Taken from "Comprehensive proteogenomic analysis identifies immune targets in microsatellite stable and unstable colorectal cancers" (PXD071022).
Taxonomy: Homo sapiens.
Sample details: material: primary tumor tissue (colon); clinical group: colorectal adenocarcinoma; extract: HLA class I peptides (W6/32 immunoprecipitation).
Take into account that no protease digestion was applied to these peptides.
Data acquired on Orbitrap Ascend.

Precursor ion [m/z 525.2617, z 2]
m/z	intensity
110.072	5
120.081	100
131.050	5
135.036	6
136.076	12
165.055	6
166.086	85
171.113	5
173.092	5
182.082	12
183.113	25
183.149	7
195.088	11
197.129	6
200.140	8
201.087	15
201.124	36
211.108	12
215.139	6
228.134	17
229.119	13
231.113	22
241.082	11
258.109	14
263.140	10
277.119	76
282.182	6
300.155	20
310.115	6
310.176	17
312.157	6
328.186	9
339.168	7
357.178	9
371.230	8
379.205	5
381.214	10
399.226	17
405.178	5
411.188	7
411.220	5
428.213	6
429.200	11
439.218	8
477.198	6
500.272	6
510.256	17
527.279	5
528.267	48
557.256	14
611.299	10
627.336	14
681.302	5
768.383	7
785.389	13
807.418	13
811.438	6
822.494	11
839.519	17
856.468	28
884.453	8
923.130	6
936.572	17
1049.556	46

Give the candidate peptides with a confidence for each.
EVVAEVQEF
Confidence: 99%

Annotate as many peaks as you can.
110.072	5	none
120.081	100	immonium F
131.050	5	none
135.036	6	none
136.076	12	none
165.055	6	none
166.086	85	y1
171.113	5	VA internal
173.092	5	AE-CO internal
182.082	12	none
183.113	25	none
183.149	7	none
195.088	11	none
197.129	6	none
200.140	8	VQ-CO internal
201.087	15	AE internal
201.124	36	a2
211.108	12	b2-H2O
215.139	6	none
228.134	17	VQ internal
229.119	13	b2
231.113	22	none
241.082	11	none
258.109	14	QE internal
263.140	10	none
277.119	76	y2-H2O
282.182	6	none
300.155	20	VAE internal
310.115	6	none
310.176	17	b3-H2O
312.157	6	none
328.186	9	b3
339.168	7	EVQ-H2O internal
357.178	9	EVQ internal
371.230	8	a4
379.205	5	none
381.214	10	b4-H2O
399.226	17	b4
405.178	5	y3-H2O
411.188	7	none
411.220	5	none
428.213	6	AEVQ internal
429.200	11	none
439.218	8	none
477.198	6	none
500.272	6	a5
510.256	17	b5-H2O
527.279	5	none
528.267	48	b5
557.256	14	none
611.299	10	none
627.336	14	b6
681.302	5	none
768.383	7	none
785.389	13	none
807.418	13	none
811.438	6	none
822.494	11	none
839.519	17	none
856.468	28	none
884.453	8	none
923.130	6	none
936.572	17	none
1049.556	46	none

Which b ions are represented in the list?
b2, b3, b4, b5 and b6.

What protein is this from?
Vacuolar protein sorting-associated protein 45 (VPS45, Q9NRW7), residues 117 to 125.